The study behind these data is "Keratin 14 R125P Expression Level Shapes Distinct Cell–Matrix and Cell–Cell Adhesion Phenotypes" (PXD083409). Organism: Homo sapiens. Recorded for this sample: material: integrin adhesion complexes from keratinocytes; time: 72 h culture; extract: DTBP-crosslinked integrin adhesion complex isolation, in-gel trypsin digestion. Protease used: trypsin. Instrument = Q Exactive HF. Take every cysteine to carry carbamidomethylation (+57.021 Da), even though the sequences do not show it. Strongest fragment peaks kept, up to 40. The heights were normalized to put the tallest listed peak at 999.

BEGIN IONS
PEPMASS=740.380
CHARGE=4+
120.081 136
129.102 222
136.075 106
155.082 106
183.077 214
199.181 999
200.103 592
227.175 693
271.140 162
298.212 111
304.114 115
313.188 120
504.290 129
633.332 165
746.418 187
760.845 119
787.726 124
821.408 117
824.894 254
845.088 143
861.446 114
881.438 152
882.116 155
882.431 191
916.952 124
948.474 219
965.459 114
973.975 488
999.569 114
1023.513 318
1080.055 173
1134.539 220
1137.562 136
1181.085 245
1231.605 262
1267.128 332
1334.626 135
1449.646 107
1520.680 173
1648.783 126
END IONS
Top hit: ILAQATSDLVNAIKADAEGESDLENSRK
Confidence: 99%
Chemical formula: C123H208N36O48
Calculated mass: 2957.4942 Da
Explained intensity: 88%
Protein match: Talin-1 (TLN1, Q9Y490)
Residues: 828-855
Fragment assignments: y1-18 (129.10) | a2 (199.18) | internal-AQ (200.10) | b2 (227.18) | internal-AQA (271.14) | b3 (298.21) | internal-TSD (304.11) | internal-LAQ (313.19) | y4 (504.29) | y5 (633.33) | y6 (746.42) | y14^2+ (760.85) | y22^3+ (787.73) | y23^3+ (821.41) | y15^2+ (824.89) | y24^3+ (845.09) | y7 (861.45) | y16^2+ (881.44) | y17^2+ (916.95) | y8 (948.47) | y18-17^2+ (965.46) | y18^2+ (973.98) | y19^2+ (1023.51) | y20^2+ (1080.06) | y10 (1134.54) | y21^2+ (1137.56) | y22^2+ (1181.09) | y23^2+ (1231.61) | y24^2+ (1267.13) | y12 (1334.63) | y13 (1449.65) | y14 (1520.68) | y15 (1648.78)